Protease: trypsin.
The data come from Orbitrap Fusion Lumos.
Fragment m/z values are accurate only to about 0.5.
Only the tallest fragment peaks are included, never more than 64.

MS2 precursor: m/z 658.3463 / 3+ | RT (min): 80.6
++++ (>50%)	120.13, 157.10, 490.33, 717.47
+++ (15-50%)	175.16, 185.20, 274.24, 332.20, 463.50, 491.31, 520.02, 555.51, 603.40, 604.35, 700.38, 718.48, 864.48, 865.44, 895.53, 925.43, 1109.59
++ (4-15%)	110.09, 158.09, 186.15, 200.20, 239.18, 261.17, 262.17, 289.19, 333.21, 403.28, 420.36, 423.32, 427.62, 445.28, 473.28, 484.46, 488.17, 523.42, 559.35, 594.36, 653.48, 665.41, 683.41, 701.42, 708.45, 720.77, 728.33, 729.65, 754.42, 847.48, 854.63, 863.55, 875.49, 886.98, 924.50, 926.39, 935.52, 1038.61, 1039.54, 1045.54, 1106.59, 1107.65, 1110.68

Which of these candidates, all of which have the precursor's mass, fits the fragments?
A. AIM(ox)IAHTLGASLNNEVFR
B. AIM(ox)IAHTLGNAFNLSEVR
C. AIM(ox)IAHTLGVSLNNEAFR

Answer B: AIM(ox)IAHTLGNAFNLSEVR.

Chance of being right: 0.99
Fragment assignments: 110.09 (imm(H)), 120.13 (imm(F)), 157.10 (a2 or y1-18), 175.16 (y1), 185.20 (b2), 274.24 (y2), 332.20 (b3), 403.28 (y3), 445.28 (b4), 473.28 (y4-17), 490.33 (y4), 491.31 (y4 isotope), 520.02 (b10^2), 555.51 (b11^2), 603.40 (y5), 604.35 (y5 isotope), 653.48 (b6), 700.38 (y6-17), 701.42 (y6-17 isotope), 717.47 (y6), 718.48 (y6 isotope), 729.65 (y13^2), 754.42 (b7), 847.48 (y7-17), 864.48 (y7), 865.44 (y7 isotope), 924.50 (b9), 935.52 (y8), 1038.61 (b10), 1039.54 (b10 isotope), 1106.59 (y10), 1107.65 (y10 isotope), 1109.59 (b11), 1110.68 (b11 isotope)